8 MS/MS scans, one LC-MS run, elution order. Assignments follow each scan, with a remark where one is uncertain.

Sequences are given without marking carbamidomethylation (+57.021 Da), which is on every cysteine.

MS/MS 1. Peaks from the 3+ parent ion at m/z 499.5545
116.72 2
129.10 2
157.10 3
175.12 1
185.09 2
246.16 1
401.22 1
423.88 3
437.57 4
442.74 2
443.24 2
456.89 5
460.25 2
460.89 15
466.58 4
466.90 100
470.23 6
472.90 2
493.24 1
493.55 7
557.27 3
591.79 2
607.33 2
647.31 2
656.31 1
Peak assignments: 175.12: y1+ | 460.25: y4+ | 470.23: b4+ | 557.27: y5-H2O+ | 466.90: parent-H3PO4+++ | 493.55: parent-H2O+++ | 157.10: int. PS-CO | 185.09: int. PS
Best candidate: ERPSS(+79.97)REDTPSR (confidence 55%); ERPS(+79.97)SREDTPSR (confidence 30%)
Source protein: Tight junction protein 2 (TJP2, Q9UDY2); Protein's organism: Homo sapiens

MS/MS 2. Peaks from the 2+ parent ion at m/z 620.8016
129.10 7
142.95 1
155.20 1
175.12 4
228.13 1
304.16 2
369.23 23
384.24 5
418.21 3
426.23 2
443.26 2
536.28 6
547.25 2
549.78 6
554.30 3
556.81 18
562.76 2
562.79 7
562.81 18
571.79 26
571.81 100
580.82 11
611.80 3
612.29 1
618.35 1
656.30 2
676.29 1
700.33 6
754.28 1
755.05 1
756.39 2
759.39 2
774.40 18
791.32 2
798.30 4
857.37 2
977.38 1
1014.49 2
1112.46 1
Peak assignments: 175.12: y1+ | 369.23: y3+ | 857.37: y7+ | 228.13: b2+ | 384.24: b3+ | 618.35: b5+ | 759.39: y7-H3PO4+ | 562.76: y9-NH3++ | 774.40: b7-H3PO4+ | 571.81: parent-H3PO4++ | 611.80: parent-H2O++ | 612.29: parent-NH3++
Best candidate: VQRPHSS(+79.97)PPR (confidence 90%); VQRPHS(+79.97)SPPR (confidence 5%)
Formula: C49H82N19O17P; Precursor error: +1.0 ppm; Source protein: T-complex protein 11-like protein 1 (TCP11L1, Q9NUJ3); Protein's organism: Homo sapiens

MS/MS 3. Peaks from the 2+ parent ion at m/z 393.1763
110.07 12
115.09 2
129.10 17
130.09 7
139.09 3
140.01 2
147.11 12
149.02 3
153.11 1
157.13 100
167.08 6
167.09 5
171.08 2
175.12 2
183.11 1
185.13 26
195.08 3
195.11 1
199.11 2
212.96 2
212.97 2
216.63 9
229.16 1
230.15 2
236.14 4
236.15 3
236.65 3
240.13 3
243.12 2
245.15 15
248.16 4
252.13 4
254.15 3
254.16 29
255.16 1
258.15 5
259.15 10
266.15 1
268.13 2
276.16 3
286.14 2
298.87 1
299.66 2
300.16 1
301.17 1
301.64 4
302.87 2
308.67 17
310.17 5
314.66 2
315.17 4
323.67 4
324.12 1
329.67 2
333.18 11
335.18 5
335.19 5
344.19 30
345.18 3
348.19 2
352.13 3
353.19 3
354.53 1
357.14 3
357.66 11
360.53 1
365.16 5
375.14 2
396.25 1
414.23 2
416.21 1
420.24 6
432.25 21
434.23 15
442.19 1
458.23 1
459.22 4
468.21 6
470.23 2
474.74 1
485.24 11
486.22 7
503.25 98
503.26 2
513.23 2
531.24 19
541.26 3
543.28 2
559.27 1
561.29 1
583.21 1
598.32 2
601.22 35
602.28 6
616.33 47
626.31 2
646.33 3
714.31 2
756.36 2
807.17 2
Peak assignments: 147.11: y1+ | 276.16: y2+ | 333.18: y3+ | 434.23: y4+ | 601.22: y5+ | 714.31: y6+ | 357.66: y6++ | 185.13: b2+ | 352.13: b3+ | 129.10: y1-H2O+ | 130.09: y1-NH3+ | 258.15: y2-H2O+ | 315.17: y3-H2O+ | 416.21: y4-H2O+ | 503.25: y5-H3PO4+ | 583.21: y5-H2O+ | 252.13: y5-H3PO4++ | 616.33: y6-H3PO4+ | 308.67: y6-H3PO4++ | 254.15: b3-H3PO4+ | 541.26: b6-H3PO4+ | 157.13: a2+ | 344.19: parent-H3PO4++
Best candidate: ALS(+79.97)TGEK (confidence 99%)
Formula: C29H53N8O15P; Precursor error: +1.6 ppm

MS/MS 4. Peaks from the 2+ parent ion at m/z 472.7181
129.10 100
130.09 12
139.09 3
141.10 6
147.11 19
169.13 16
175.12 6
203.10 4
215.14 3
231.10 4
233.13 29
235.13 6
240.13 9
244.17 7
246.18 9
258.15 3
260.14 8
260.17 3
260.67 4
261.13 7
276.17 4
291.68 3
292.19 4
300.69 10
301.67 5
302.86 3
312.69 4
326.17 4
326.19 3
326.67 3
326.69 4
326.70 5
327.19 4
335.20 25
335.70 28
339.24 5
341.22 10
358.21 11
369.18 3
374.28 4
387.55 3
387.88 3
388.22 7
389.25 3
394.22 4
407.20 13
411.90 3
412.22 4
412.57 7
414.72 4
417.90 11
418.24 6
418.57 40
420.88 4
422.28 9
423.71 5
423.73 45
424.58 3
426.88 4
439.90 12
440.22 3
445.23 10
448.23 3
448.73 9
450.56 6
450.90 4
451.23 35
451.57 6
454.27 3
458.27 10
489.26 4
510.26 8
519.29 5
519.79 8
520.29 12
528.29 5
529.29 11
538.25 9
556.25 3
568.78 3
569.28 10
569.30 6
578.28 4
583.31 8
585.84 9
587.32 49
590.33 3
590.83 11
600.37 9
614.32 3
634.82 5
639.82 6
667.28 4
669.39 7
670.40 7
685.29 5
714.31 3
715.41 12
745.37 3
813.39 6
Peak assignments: 175.12: y1+ | 276.17: y2+ | 389.25: y3+ | 556.25: y4+ | 685.29: y5+ | 813.39: y6+ | 407.20: y6++ | 260.14: b2+ | 458.27: y4-H3PO4+ | 587.32: y5-H3PO4+ | 667.28: y5-H2O+ | 715.41: y6-H3PO4+ | 358.21: y6-H3PO4++ | 423.73: parent-H3PO4++
Best candidate: MKES(+79.97)ITR (confidence 99%)
Formula: C35H66N11O15PS; Precursor error: +1.9 ppm; Source protein: Filamin-C (FLNC, Q14315); Protein's organism: Homo sapiens

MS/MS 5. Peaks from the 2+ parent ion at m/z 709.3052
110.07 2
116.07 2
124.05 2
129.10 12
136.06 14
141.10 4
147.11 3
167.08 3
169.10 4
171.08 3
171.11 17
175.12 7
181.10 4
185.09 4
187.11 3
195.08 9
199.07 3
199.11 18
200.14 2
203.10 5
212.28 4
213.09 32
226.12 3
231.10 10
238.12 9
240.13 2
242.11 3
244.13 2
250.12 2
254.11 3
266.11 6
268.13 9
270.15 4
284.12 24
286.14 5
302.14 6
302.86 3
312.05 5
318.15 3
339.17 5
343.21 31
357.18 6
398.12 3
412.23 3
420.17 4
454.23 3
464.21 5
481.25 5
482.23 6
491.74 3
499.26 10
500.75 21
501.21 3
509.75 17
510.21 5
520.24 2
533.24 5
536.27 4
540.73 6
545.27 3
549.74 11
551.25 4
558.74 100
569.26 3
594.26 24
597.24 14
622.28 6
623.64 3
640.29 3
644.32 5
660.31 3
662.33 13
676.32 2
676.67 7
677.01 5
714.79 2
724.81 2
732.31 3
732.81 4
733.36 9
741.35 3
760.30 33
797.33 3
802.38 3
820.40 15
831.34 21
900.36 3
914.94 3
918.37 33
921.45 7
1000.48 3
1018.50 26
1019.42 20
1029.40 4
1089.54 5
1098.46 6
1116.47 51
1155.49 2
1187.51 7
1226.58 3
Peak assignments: 175.12: y1+ | 343.21: y3+ | 510.21: y4+ | 597.24: y5+ | 760.30: y6+ | 831.34: y7+ | 918.37: y8+ | 1019.42: y9+ | 1116.47: y10+ | 558.74: y10++ | 1187.51: y11+ | 594.26: y11++ | 231.10: b2+ | 302.14: b3+ | 412.23: y4-H3PO4+ | 499.26: y5-H3PO4+ | 662.33: y6-H3PO4+ | 733.36: y7-H3PO4+ | 820.40: y8-H3PO4+ | 900.36: y8-H2O+ | 921.45: y9-H3PO4+ | 501.21: y9-H2O++ | 1018.50: y10-H3PO4+ | 1098.46: y10-H2O+ | 509.75: y10-H3PO4++ | 549.74: y10-H2O++ | 1089.54: y11-H3PO4+ | 545.27: y11-H3PO4++ | 213.09: b2-H2O+ | 284.12: b3-H2O+ | 482.23: b5-H2O+ | 569.26: b6-H2O+ | 640.29: b7-H2O+ | 203.10: a2+ | 660.31: parent-H3PO4++ | 141.10: int. AP-CO | 169.10: int. AP | 171.11: int. PT-CO | 181.10: int. PT-H2O | 199.11: int. PT | 268.13: int. PTS-H2O | 270.15: int. TAP | 286.14: int. PTS | 357.18: int. APTS | 520.24: int. PTSAY
Best candidate: ETAPTSAYSS(+79.97)PAR (confidence 99%)
Formula: C56H89N16O25P; Precursor error: +2.5 ppm; Source protein: Heat shock 70 kDa protein 12A (HSPA12A, O43301); Protein's organism: Homo sapiens

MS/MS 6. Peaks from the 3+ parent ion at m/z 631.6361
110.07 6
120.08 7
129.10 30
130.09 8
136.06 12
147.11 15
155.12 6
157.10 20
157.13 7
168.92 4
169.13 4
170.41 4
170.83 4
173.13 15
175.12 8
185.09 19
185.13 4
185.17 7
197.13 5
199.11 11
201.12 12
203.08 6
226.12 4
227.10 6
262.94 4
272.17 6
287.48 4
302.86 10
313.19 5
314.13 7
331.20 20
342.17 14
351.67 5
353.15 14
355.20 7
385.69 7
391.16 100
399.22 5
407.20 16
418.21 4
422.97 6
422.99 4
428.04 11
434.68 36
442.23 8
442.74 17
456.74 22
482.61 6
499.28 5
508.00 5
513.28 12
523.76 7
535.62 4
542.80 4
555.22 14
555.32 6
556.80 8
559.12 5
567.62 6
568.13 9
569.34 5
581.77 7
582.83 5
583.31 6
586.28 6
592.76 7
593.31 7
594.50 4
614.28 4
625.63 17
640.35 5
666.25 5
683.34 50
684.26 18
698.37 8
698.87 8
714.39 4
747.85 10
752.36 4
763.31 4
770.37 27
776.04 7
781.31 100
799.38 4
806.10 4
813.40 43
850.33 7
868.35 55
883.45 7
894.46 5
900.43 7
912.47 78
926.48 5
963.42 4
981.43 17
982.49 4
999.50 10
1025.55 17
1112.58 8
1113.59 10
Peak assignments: 147.11: y1+ | 331.20: y3+ | 555.22: y5+ | 684.26: y6+ | 781.31: y7+ | 391.16: y7++ | 868.35: y8+ | 434.68: y8++ | 981.43: y9+ | 185.09: b2+ | 314.13: b3+ | 442.23: b4+ | 555.32: b5+ | 813.40: b7+ | 407.20: b7++ | 912.47: b8+ | 456.74: b8++ | 1025.55: b9+ | 513.28: b9++ | 1112.58: b10+ | 556.80: b10++ | 129.10: y1-H2O+ | 130.09: y1-NH3+ | 313.19: y3-H2O+ | 586.28: y6-H3PO4+ | 666.25: y6-H2O+ | 683.34: y7-H3PO4+ | 763.31: y7-H2O+ | 342.17: y7-H3PO4++ | 770.37: y8-H3PO4+ | 850.33: y8-H2O+ | 385.69: y8-H3PO4++ | 883.45: y9-H3PO4+ | 963.42: y9-H2O+ | 894.46: b8-H2O+ | 157.10: a2+ | 625.63: parent-H2O+++ | 173.13: int. LS-CO | 199.11: int. PE-CO | 201.12: int. LS | 227.10: int. PE | 355.20: int. PEK | 1113.59: b10+ M+1
Best candidate: SPEKIEEVLSPEGS(+79.97)PSK (confidence 95%)
Formula: C78H130N19O33P; Precursor error: +2.6 ppm; Source protein: Gamma-adducin (ADD3, Q9UEY8); Protein's organism: Homo sapiens

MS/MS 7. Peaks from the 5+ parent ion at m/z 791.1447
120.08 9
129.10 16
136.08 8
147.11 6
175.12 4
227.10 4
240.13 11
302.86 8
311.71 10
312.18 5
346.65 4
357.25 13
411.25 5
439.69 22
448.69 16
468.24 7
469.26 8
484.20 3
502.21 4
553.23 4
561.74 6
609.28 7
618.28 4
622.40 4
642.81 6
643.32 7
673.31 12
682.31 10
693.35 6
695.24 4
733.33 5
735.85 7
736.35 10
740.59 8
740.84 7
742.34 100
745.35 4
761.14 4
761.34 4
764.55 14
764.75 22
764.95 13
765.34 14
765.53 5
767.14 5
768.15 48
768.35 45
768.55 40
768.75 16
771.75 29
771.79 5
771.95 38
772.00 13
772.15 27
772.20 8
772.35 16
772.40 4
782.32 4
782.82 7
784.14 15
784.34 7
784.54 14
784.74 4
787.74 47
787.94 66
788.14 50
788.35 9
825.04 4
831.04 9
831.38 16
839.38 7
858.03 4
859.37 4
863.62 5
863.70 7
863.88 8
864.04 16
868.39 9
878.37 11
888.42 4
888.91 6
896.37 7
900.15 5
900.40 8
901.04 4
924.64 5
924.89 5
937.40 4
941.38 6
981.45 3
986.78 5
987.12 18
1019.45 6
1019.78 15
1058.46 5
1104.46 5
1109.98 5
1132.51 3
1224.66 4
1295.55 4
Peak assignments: 147.11: y1+ | 357.25: y3+ | 622.40: y5+ | 311.71: y5++ | 469.26: y8++ | 937.40: y16++ | 863.70: y22+++ | 1019.45: y26+++ | 765.34: y33^5 | 502.21: b4+ | 896.37: b8+ | 448.69: b8++ | 561.74: b10++ | 618.28: b11++ | 682.31: b12++ | 129.10: y1-H2O+ | 240.13: b2-H2O+ | 484.20: b4-H2O+ | 346.65: b6-H2O++ | 878.37: b8-H2O+ | 439.69: b8-H2O++ | 1104.46: b10-H2O+ | 609.28: b11-H2O++ | 673.31: b12-H2O++ | 1109.98: b20-H2O++ | 787.74: parent-NH3^5 | 468.24: int. PEIQ | 120.08: immonium F | 136.08: immonium Y | 765.53: y33^5 M+1 | 787.94: parent-NH3^5 M+1 | 788.14: parent-NH3^5 M+2 | 788.35: parent-NH3^5 M+3 | 864.04: y22+++ M+1 | 1019.78: y26+++ M+1
Best candidate: EKEDAHADPEIQPMKEDDGTFGEY(+79.97)SDAEDHKPLK (confidence 45%); EKEDAHADPEIQPMKEDDGTFGEYS(+79.97)DAEDHKPLK (confidence 40%)
Source protein: Neuronal cell adhesion molecule (NRCAM, Q92823); Protein's organism: Homo sapiens

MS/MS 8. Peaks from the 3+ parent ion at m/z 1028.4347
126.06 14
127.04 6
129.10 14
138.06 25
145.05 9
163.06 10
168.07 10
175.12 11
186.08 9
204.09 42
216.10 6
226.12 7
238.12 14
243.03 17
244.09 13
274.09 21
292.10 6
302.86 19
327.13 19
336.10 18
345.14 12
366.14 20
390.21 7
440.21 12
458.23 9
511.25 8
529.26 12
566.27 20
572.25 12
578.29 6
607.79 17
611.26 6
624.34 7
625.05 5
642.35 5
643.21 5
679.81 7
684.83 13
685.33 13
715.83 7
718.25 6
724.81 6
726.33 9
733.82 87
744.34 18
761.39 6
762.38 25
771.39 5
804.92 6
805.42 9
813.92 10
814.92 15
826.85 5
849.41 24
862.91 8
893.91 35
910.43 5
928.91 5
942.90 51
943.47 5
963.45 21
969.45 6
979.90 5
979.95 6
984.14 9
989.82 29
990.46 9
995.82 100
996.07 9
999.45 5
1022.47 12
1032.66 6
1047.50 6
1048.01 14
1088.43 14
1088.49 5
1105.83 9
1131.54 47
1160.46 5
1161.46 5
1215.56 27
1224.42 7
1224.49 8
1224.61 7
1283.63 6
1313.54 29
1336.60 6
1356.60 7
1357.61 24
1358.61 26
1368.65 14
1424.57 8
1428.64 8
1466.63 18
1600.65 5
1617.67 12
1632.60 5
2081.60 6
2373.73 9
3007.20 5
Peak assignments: 175.12: y1+ | 390.21: y3+ | 578.29: y5+ | 762.38: y7+ | 849.41: y8+ | 963.45: y9+ | 1131.54: y11+ | 566.27: y11++ | 1466.63: y14+ | 733.82: y14++ | 826.85: y16++ | 1313.54: y24++ | 244.09: b2+ | 345.14: b3+ | 458.23: b4+ | 529.26: b5+ | 642.35: b6+ | 771.39: b7+ | 1617.67: b14+ | 607.79: y12-H3PO4++ | 1368.65: y14-H3PO4+ | 684.83: y14-H3PO4++ | 724.81: y14-H2O++ | 327.13: b3-H2O+ | 440.21: b4-H2O+ | 511.25: b5-H2O+ | 624.34: b6-H2O+ | 1600.65: b14-NH3+ | 216.10: a2+ | 336.10: int. PGT(+79.97) | 685.33: y14-H3PO4++ M+1
Best candidate: DQTIALEECNQEGEPGT(+79.97)PANSPSSTSQR (confidence 99%)
Formula: C119H192N37O55PS; Precursor error: -0.0 ppm; Source protein: Immunoglobulin superfamily member 1 (IGSF1, Q8N6C5); Protein's organism: Homo sapiens

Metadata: Source species: Homo sapiens. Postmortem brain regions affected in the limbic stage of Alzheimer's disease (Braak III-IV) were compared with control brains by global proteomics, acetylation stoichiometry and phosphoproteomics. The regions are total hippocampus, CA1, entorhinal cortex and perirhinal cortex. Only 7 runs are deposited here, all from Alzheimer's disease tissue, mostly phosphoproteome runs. The peptides result from digestion with trypsin. Recorded with HCD fragmentation (instrument: Q Exactive HF).